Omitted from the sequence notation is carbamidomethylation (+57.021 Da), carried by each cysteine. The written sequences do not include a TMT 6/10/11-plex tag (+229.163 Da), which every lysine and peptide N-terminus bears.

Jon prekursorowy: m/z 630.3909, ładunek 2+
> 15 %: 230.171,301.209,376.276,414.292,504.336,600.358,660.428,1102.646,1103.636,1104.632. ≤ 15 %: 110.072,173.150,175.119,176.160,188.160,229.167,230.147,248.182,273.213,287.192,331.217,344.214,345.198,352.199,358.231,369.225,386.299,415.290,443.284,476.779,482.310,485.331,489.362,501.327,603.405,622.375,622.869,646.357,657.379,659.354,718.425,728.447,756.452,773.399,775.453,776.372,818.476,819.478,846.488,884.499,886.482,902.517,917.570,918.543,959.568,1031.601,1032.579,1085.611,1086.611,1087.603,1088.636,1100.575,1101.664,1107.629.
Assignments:
* 376.276 = y1
* 504.336 = y2
* 603.405 = y3
* 660.428 = y4
* 775.453 = y5
* 846.488 = y6
* 959.568 = y7
* 301.209 = b1
* 414.292 = b2
* 485.331 = b3
* 600.358 = b4
* 657.379 = b5
* 756.452 = b6
* 884.499 = b7
* 273.213 = a1
* 386.299 = a2
* 230.171 = cleaved tag
Sequences that fit: {"ALADGVQK": "99%"}
Formula: C50[13C]8H100N12[15N]2O16; Error: +1.7 ppm; Share of listed intensity explained: 47%; Protein: Apolipoprotein L1 (APOL1, O14791); Taxon: Homo sapiens; Neutral mass: 1258.767 Da; Stretches of unproven order: none

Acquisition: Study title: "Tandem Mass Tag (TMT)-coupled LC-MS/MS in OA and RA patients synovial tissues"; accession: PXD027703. The sample material stems from Homo sapiens. The sample: run type: fraction series; material: synovial tissue; mixed groups: rheumatoid arthritis pools and osteoarthritis pools; extract: high pH reversed-phase peptide fraction. The proteins were cleaved with trypsin. Run on Q Exactive, fragmented with HCD.